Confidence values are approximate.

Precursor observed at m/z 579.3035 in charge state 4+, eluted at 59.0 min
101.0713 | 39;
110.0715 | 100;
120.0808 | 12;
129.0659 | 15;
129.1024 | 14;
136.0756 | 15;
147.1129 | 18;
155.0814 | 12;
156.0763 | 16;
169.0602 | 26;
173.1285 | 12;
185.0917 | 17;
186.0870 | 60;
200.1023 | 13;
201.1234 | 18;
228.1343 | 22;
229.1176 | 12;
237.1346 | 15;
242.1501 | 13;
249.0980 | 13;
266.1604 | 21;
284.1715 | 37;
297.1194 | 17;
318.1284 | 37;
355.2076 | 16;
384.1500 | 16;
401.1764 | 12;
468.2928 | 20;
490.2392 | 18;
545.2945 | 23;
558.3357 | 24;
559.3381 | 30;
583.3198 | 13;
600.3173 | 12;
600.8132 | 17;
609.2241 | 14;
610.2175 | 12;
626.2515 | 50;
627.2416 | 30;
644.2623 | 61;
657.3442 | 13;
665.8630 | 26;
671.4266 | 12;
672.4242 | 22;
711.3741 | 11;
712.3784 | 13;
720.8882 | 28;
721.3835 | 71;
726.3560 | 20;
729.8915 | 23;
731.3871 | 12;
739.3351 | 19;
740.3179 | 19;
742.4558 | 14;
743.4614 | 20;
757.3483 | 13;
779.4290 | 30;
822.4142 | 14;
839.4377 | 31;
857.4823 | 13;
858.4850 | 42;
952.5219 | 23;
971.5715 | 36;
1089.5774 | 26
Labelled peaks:
m/z 147.1129: y(1)
m/z 284.1715: y(2)
m/z 355.2076: y(3)
m/z 468.2928: y(4)
m/z 583.3198: y(5)
m/z 711.3741: y(6)
m/z 839.4377: y(7)
m/z 952.5219: y(8)
m/z 1089.5774: y(9)
m/z 545.2945: y(9)(2+)
m/z 665.8630: y(11)(2+)
m/z 729.8915: y(12)(2+)
m/z 779.4290: y(13)(2+)
m/z 200.1023: b(2)
m/z 401.1764: b(4)
m/z 644.2623: b(6)
m/z 757.3483: b(7)
m/z 129.1024: y(1)-18
m/z 266.1604: y(2)-18
m/z 822.4142: y(7)-17
m/z 600.3173: y(10)-18(2+)
m/z 600.8132: y(10)-17(2+)
m/z 657.3442: y(11)-17(2+)
m/z 720.8882: y(12)-18(2+)
m/z 721.3835: y(12)-17(2+)
m/z 297.1194: b(3)-17
m/z 384.1500: b(4)-17
m/z 626.2515: b(6)-18
m/z 627.2416: b(6)-17
m/z 739.3351: b(7)-18
m/z 740.3179: b(7)-17
m/z 101.0713: a(1)
m/z 186.0870: int AN
m/z 201.1234: int DL-28
m/z 228.1343: int VQ
m/z 229.1176: int DL
m/z 242.1501: int QL
m/z 110.0715: imm H
Peptide: QANSQDLVQLQHLQQDLAHK
Certainty: near certain, 99%
Not ruled out: none
Chemical formula: C98H160N32O33 | Precursor error: +1.0 ppm | Share of listed intensity explained: 67% | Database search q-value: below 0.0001 | Organism: Drosophila melanogaster | Stretches of unproven order: Q1-A2, N3-S4, Q5-D6, L10-Q11

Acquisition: The sample originates from Drosophila melanogaster. The proteins had been digested by trypsin. Fragment spectra were generated by HCD and measured on Q Exactive.